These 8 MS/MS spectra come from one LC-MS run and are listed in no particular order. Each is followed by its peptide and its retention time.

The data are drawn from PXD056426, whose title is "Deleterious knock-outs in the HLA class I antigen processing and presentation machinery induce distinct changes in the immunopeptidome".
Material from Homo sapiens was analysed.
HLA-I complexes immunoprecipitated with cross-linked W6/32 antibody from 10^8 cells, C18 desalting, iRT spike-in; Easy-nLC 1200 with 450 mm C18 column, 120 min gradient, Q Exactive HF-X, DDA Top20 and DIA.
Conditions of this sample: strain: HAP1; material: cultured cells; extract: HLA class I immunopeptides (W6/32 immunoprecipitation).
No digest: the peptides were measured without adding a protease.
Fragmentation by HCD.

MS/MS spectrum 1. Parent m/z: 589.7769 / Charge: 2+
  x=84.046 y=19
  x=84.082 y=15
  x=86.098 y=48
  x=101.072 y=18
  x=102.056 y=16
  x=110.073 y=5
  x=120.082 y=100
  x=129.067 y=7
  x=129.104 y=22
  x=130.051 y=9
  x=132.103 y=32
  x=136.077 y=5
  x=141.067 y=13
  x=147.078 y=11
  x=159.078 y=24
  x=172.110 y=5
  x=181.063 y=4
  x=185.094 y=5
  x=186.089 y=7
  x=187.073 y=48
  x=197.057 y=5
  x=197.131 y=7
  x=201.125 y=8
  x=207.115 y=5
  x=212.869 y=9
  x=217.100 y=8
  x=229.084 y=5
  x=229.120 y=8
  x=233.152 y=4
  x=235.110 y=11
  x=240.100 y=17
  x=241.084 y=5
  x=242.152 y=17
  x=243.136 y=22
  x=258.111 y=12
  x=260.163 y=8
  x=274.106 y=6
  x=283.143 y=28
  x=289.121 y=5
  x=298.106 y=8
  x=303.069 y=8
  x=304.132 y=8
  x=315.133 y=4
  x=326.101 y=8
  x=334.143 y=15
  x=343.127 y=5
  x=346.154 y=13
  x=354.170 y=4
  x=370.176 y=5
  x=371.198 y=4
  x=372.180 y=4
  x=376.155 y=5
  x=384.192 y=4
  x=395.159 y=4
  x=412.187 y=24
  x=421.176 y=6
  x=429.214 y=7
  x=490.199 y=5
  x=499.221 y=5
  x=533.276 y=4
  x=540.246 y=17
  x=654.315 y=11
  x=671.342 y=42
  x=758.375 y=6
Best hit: GEFSSPGQEQL (0.99)
Annotated peaks:
imm. F	120.082
b2	187.073
imm. L/I	86.098
y6	671.342
y1	132.103
PGQ internal	283.143
a2	159.078
PGQE internal	412.187
y2-NH3	243.136
imm. E-H2O	84.046
imm. Q	101.072
PGQEQ internal	540.246
y2-H2O	242.152
QE-H2O internal	240.100
imm. E	102.056
b3	334.143
QE internal	258.111
y6-NH3	654.315
FS internal	235.110
FS-H2O internal	217.100
y2	260.163
GQ internal	186.089
b4	421.176
y7	758.375
SPGQ internal	370.176
b5-H2O	490.199
SP internal	185.094
FS-CO internal	207.115
GQE internal	315.133
y3-NH3	372.180
y3-H2O	371.198
RT: 63.9 min

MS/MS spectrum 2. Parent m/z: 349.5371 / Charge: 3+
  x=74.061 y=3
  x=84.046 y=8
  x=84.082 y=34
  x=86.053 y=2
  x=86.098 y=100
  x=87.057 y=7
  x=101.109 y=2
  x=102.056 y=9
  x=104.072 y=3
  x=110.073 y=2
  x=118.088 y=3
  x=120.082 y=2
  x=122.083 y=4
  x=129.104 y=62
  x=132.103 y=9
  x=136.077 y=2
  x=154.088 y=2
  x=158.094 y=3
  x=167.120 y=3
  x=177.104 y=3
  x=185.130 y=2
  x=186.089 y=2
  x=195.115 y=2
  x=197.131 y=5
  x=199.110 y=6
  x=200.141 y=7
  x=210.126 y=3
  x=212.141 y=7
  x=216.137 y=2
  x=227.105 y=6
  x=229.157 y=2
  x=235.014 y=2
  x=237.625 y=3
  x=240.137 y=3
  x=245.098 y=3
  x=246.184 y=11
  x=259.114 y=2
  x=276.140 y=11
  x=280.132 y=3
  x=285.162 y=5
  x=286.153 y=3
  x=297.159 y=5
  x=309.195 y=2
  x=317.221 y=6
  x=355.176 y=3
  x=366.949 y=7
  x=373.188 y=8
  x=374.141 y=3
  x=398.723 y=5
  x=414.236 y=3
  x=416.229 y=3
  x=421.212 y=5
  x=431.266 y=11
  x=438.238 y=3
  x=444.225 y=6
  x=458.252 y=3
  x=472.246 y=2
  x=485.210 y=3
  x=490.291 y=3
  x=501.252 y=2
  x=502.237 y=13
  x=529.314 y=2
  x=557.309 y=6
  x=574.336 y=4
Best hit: RESALKETL (0.99)
Annotated peaks:
imm. L/I	86.098
imm. K-NH3	84.082
imm. E	102.056
y1	132.103
imm. E-H2O	84.046
b3	373.188
b5	557.309
b4	444.225
b7-H2O++	398.723
b3-H2O	355.176
a4	416.229
b2	286.153
b8++	458.252
imm. T	74.061
y4	490.291
a5	529.314
imm. K	101.109
RT: 36.4 min

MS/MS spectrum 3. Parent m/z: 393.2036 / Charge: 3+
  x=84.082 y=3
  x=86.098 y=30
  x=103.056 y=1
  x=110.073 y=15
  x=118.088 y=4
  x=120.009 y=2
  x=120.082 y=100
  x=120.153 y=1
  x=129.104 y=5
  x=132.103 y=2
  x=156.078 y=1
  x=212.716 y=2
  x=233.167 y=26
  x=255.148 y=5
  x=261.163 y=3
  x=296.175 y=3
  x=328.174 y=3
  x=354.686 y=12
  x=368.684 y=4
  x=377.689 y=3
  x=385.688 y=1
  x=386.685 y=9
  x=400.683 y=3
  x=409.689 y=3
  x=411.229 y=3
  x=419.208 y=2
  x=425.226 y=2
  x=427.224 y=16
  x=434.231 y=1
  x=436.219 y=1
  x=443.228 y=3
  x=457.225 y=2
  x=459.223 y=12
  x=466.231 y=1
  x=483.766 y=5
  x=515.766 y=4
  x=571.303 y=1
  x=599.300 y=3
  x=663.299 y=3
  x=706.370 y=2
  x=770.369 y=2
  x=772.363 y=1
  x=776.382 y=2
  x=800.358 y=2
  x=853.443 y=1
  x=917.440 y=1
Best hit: FLFDRPM[Oxidation]HV (0.99)
Annotated peaks:
imm. F	120.082
imm. L/I	86.098
a2	233.167
y7-CH4SO++	427.224
imm. H	110.073
y7++	459.223
y2	255.148
y8-CH4SO++	483.766
y8++	515.766
y1	118.088
b2	261.163
y5-CH4SO++	296.175
y5++	328.174
y6-CH4SO	706.370
FDR internal	419.208
y6	770.369
y6++	385.688
y7-CH4SO	853.443
y7	917.440
RT: 67.6 min

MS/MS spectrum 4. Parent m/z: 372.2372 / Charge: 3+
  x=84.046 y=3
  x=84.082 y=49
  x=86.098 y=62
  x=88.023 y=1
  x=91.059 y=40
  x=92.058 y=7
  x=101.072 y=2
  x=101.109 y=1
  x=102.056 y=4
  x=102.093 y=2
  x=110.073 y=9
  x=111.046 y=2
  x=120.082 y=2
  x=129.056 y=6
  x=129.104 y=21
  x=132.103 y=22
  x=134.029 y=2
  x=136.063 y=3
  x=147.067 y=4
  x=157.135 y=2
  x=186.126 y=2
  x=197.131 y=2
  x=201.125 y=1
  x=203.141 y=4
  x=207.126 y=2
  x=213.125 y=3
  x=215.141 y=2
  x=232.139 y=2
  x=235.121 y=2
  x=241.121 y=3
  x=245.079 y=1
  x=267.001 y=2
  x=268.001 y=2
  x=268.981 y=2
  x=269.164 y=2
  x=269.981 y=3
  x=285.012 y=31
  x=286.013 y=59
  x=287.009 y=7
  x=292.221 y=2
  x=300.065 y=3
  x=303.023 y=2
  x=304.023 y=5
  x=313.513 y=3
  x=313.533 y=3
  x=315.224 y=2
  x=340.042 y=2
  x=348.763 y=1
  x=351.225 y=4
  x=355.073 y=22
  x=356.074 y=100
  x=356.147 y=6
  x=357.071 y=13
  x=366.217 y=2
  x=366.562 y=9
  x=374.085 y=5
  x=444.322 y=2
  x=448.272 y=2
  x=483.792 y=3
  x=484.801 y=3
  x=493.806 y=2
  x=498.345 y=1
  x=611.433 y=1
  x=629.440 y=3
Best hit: KEDLGKKIAL (0.99)
Annotated peaks:
imm. L/I	86.098
imm. K-NH3	84.082
y1	132.103
parent-NH3+++	366.562
b3-NH3	356.147
y2	203.141
imm. E	102.056
y9-H2O++	484.801
imm. E-H2O	84.046
y6	629.440
b9-NH3++	483.792
b2-NH3	241.121
y4	444.322
y9++	493.806
y6++	315.224
b8-NH3++	448.272
b4-NH3++	235.121
a1	101.109
RT: 44.3 min

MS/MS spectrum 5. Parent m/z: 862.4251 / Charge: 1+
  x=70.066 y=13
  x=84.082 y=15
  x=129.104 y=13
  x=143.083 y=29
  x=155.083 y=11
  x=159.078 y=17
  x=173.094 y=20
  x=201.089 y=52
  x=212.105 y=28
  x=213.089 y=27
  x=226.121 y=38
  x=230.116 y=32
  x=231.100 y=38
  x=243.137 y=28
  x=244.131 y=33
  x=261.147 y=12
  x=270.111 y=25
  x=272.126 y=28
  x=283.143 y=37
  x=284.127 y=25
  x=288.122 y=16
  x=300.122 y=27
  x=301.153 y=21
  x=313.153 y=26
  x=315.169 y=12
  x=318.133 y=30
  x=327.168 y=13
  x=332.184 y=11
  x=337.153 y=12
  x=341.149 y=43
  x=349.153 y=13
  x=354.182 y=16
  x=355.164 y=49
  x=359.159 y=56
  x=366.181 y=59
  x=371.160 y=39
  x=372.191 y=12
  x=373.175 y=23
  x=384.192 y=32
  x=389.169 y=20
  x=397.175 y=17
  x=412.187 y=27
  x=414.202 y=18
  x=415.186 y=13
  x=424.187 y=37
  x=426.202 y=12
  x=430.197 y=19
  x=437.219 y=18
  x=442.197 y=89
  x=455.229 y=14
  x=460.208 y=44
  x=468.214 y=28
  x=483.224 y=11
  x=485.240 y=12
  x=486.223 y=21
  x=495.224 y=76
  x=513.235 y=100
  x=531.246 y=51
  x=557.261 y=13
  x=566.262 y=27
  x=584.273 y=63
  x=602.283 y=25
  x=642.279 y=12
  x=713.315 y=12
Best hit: AATESAAEL (0.99)
Annotated peaks:
b6-H2O	513.235
b5-H2O	442.197
b7-H2O	584.273
ESAA internal	359.159
b6	531.246
b4-H2O	355.164
b5	460.208
b3	244.131
SAA internal	230.116
TES internal	318.133
b2	143.083
SAA-H2O internal	212.105
y2-H2O	243.137
AAE internal	272.126
TES-H2O internal	300.122
ESA-H2O internal	270.111
b7	602.283
b4	373.175
ATES internal	389.169
ESA internal	288.122
y2	261.147
b8-H2O	713.315
y3	332.184
RT: 46.0 min

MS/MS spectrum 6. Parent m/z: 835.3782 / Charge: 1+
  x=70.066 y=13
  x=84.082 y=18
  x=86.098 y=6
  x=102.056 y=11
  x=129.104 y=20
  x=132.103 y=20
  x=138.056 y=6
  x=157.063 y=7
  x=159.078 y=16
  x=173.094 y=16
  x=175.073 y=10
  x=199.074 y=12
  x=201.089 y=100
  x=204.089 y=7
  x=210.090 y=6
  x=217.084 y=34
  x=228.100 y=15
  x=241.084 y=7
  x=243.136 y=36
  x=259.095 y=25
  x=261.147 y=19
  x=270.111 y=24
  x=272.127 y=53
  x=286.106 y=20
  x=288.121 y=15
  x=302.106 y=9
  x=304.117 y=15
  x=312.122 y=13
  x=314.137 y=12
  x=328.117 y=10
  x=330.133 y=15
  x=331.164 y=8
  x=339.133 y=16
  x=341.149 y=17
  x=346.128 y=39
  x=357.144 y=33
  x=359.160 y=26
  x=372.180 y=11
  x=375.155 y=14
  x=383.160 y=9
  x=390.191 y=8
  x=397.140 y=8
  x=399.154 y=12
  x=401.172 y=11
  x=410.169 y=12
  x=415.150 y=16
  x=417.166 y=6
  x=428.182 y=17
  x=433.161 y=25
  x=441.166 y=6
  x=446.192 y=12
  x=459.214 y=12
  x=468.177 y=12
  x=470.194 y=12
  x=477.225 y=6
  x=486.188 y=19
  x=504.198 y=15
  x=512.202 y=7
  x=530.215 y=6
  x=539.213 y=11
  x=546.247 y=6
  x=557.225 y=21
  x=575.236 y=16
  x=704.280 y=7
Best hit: AEASSEEL (0.95)
Annotated peaks:
b2	201.089
b3	272.127
SEE internal	346.128
y2-H2O	243.136
b4	359.160
SSEE internal	433.161
EAS-H2O internal	270.111
b6-H2O	557.225
SSE-H2O internal	286.106
y1	132.103
y2	261.147
b4-H2O	341.149
b5-H2O	428.182
a2	173.094
b6	575.236
SSE internal	304.117
EAS internal	288.121
EASS internal	375.155
y4-H2O	459.214
b5	446.192
y3-H2O	372.180
imm. E	102.056
SEE-H2O internal	328.117
a4	331.164
y3	390.191
b7	704.280
y4	477.225
imm. L/I	86.098
y5-H2O	546.247
RT: 36.3 min

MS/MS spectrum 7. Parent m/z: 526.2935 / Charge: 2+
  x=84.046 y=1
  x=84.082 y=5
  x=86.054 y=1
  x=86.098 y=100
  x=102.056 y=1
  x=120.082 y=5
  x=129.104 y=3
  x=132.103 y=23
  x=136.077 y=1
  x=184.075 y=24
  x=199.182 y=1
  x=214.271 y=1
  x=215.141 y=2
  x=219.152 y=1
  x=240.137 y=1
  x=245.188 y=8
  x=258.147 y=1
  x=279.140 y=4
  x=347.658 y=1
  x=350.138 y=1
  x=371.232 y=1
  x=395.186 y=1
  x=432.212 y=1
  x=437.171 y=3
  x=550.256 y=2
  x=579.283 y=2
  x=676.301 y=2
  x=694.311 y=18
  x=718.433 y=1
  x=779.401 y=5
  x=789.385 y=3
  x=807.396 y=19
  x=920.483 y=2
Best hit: KESSFDIIL (0.99)
Annotated peaks:
imm. L/I	86.098
y1	132.103
b7	807.396
b6	694.311
y2	245.188
imm. F	120.082
imm. K-NH3	84.082
a7	779.401
b7-H2O	789.385
SSFD internal	437.171
b5	579.283
b8	920.483
b6-H2O	676.301
b2-H2O	240.137
b2	258.147
imm. E	102.056
imm. E-H2O	84.046
b6++	347.658
SFD internal	350.138
b4	432.212
RT: 94.5 min

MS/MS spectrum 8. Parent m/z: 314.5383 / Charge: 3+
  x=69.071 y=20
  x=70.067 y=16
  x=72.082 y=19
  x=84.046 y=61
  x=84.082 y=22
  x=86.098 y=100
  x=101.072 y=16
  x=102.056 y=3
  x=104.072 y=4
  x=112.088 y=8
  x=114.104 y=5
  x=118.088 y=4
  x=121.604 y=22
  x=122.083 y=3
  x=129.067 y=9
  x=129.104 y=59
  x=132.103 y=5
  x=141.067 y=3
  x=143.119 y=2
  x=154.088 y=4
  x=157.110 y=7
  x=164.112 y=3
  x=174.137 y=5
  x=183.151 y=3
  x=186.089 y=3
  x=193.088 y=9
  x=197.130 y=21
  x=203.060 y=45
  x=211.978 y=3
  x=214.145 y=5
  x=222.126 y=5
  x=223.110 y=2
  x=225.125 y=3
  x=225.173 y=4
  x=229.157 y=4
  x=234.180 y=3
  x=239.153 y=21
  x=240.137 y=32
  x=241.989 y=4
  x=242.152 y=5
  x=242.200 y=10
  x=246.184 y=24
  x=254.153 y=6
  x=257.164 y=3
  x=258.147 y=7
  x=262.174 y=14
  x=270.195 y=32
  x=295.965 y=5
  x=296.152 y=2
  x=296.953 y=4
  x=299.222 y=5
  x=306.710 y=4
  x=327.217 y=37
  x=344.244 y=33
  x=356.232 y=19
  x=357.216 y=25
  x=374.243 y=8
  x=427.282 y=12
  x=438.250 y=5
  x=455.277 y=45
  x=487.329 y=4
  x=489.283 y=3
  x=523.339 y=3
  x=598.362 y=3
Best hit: RLGQIQKV (0.99)
Annotated peaks:
imm. L/I	86.098
imm. Q-NH3	84.046
b4	455.277
b3	327.217
b2	270.195
y3-NH3	357.216
y2	246.184
imm. K-NH3	84.082
imm. V	72.082
y3-H2O	356.232
imm. Q	101.072
a4	427.282
a2	242.200
y3	374.243
imm. R-NH3	112.088
b4-NH3	438.250
a3	299.222
y1	118.088
y2-NH3	229.157
y4	487.329
y5-NH3	598.362
b3++	164.112
RT: 33.3 min